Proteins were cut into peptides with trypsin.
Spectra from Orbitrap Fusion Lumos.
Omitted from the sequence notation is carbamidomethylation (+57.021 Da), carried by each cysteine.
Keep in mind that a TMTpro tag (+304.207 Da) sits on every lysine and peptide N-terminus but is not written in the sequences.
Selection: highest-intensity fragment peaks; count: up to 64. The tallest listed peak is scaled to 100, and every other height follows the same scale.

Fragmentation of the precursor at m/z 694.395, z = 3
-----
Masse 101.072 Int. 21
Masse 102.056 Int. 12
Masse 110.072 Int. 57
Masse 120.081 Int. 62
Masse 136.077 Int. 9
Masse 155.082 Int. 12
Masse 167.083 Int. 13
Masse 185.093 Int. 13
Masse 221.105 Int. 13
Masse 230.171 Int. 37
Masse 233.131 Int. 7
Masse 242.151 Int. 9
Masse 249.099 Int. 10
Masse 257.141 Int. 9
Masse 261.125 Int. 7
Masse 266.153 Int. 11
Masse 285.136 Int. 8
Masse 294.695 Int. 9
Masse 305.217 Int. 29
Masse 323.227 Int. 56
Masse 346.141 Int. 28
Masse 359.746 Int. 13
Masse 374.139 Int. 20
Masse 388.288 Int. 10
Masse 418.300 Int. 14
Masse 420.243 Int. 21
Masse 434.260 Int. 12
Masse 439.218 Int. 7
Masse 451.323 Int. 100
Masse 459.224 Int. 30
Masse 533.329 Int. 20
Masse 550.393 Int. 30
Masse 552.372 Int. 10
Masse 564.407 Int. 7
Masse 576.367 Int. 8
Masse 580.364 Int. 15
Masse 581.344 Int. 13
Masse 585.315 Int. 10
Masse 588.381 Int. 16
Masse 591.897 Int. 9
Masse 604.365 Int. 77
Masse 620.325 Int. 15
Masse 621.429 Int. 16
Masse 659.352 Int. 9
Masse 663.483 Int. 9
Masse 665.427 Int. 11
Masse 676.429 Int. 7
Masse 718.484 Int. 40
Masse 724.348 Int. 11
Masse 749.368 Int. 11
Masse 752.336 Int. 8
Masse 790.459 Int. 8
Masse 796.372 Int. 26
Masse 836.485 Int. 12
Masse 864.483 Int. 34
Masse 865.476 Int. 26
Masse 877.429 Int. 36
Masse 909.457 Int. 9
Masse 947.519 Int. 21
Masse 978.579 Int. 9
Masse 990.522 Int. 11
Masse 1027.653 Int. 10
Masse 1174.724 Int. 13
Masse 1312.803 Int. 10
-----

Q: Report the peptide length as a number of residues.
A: 13 residues long.

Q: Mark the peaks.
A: 101.07 is Imm-Q; 102.06 is Imm-E; 305.22 is whole tag; 434.26 is b1; 451.32 is y1; 580.36 is y2; 620.33 is b3; 676.43 is y3-NH3; 749.37 is b4; 877.43 is b5; 990.52 is b6

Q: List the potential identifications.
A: EADEQLVAEVIEK
Est. probability: 0.99
Alternative assignments: nothing close
Likely interfering peptide: DLAPYLPSVTPGLK, charge 3, m/z 693.75; its peaks: 533.33 is b2; 564.41 is y2; 604.37 is b3; 621.43 is y3; 718.48 is y4; 864.48 is b5